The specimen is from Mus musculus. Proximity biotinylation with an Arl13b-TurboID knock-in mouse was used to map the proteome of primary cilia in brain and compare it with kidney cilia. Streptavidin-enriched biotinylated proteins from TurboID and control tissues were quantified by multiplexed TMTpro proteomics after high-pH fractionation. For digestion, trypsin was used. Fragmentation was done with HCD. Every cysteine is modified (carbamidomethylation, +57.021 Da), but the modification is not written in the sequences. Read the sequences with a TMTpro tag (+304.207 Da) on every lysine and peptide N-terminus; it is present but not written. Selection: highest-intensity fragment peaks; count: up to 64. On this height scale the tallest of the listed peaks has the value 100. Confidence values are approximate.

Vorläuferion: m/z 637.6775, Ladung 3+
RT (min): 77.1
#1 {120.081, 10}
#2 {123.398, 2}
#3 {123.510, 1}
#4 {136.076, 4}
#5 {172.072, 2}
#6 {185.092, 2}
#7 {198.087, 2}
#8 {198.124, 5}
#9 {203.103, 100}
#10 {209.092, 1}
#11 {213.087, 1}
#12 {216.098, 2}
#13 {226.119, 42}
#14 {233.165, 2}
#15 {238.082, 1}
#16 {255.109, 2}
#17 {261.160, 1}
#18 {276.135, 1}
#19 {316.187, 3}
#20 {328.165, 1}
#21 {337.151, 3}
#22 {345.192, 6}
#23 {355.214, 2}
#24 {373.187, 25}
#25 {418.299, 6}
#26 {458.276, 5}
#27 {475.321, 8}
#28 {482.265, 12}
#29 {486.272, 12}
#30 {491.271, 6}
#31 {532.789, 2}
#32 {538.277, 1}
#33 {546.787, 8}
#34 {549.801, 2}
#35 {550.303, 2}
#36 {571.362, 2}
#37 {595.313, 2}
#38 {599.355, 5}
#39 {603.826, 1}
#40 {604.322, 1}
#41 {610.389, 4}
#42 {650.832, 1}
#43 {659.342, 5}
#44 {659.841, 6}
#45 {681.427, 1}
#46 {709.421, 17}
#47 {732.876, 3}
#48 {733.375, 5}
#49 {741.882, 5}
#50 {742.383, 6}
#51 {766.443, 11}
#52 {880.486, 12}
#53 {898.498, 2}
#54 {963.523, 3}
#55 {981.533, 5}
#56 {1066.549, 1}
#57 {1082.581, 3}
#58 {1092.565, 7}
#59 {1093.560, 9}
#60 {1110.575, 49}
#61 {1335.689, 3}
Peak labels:
203.103  y2 +PS
316.187  y3 +I
418.299  b1 +L
475.321  b2 +G
709.421  b4 +YA
766.443  b5 +G
880.486  b6 +N
981.533  b7 +T
1110.575  b8 +E
1335.689  b10 +PQ
185.092  y2-H2O
963.523  b7-H2O
1092.565  b8-H2O
610.389  a3
681.427  a4
1082.581  a8
172.072  int GN
198.087  int NT-H2O
198.124  int PQ-CO
216.098  int NT
226.119  int PQ
233.165  int FI-CO
261.160  int FI
276.135  int QF
373.187  int PQF
486.272  int PQFI
599.355  int PQFII
120.081  imm F
136.076  imm Y
1093.560  b8-H2O isotope
Best candidate: LGYAGNTEPQFIIPS [0.99]
Modified residues: only the fixed ones | Formula: C82[13C]7H136N18[15N]2O26 | Monoisotopic mass: 1910.0110 Da | Precursor error: -0.2 ppm | Backbone bonds with an ion: 10 of 14 | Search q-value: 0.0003 | Specificity: one end was not made by the enzyme | Order not shown by the fragments: Y3-A4, P9-Q10, F11-I12, P14-S15